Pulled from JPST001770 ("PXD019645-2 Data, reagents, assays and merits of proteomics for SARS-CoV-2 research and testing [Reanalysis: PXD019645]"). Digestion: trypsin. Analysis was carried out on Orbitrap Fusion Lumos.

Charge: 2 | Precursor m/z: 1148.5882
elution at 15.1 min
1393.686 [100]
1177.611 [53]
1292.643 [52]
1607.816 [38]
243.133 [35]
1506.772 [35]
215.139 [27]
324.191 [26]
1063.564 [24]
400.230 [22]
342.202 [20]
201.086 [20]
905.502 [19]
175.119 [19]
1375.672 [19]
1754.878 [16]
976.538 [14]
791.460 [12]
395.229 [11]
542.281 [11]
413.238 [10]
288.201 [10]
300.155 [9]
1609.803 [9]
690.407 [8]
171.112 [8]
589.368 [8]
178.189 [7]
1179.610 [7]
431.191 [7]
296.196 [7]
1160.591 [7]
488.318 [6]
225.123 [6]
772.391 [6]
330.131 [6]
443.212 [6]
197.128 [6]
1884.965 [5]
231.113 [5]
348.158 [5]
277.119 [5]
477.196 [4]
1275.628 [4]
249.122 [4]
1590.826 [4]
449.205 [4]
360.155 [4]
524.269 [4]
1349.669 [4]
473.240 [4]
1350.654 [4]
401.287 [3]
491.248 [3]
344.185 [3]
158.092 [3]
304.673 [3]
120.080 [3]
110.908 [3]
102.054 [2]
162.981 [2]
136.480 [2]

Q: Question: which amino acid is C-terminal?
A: Residue: arginine (R).

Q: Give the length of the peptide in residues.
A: It has 21 residues.

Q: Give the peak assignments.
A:
  102.054 a1
  120.080 Imm-F
  158.092 y1-NH3
  171.112 internal VA
  175.119 y1
  201.086 internal AE
  215.139 a2
  225.123 b2-H2O
  231.113 internal FT-H2O
  243.133 b2
  249.122 internal FT
  277.119 internal EF
  288.201 y2
  300.155 internal VAE
  324.191 b3-H2O
  342.202 b3
  395.229 b4-H2O
  401.287 y3
  413.238 b4
  449.205 internal AEFT
  488.318 y4
  491.248 internal EFTL
  524.269 b5-H2O
  542.281 b5
  589.368 y5
  690.407 y6
  772.391 b7-H2O
  791.460 y7
  905.502 y8
  976.538 y9
  1063.564 y10
  1160.591 y11-NH3
  1177.611 y11
  1292.643 y12
  1375.672 y13-H2O
  1393.686 y13
  1506.772 y14
  1607.816 y15
  1754.878 y16

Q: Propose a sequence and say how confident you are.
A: ELVAEFTLTDNSANTTTSLLR
Confidence in the match: 99%

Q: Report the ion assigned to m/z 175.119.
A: The peak at m/z 175.119 is y1: the last residue (R), charge 1+.

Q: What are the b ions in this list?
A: b2, b3, b4 and b5.

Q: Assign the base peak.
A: m/z 1393.686 represents y13, namely the last 13 residues (TDNSANTTTSLLR), charge 1+.